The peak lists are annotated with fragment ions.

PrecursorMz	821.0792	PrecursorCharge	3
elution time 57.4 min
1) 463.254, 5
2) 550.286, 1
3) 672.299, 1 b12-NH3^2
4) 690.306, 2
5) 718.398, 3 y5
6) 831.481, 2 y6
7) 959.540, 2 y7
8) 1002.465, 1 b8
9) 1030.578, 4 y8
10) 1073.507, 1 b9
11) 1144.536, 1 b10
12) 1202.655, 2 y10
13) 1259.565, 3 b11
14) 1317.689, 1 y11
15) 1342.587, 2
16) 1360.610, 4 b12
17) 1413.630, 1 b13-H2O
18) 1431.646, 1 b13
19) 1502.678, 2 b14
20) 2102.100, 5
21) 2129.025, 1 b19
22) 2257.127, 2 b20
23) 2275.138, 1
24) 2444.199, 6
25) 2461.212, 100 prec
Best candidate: NEDLRSWTAADTAAQITQRKW
How sure: 99%
Mods: none | Molecular formula: C106H165N33O35 | Calculated mass: 2460.2146 Da | Explained intensity: 85% | Bond coverage: 11 of 20 | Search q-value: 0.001 | Protein: HLA class I histocompatibility antigen, B alpha chain (HLA-B, P01889) | Protein positions: 151-171 | Organism: Homo sapiens

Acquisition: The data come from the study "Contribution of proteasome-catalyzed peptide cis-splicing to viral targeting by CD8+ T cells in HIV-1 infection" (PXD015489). The sample is from Homo sapiens. Sample details: strain: C8166; material: T cell line cells; treatment: uninfected; extract: HLA class I-bound peptides (W6/32 immunoprecipitation). No digest: the peptides were measured without adding a protease. Measurements were performed with Orbitrap Fusion Lumos as the instrument.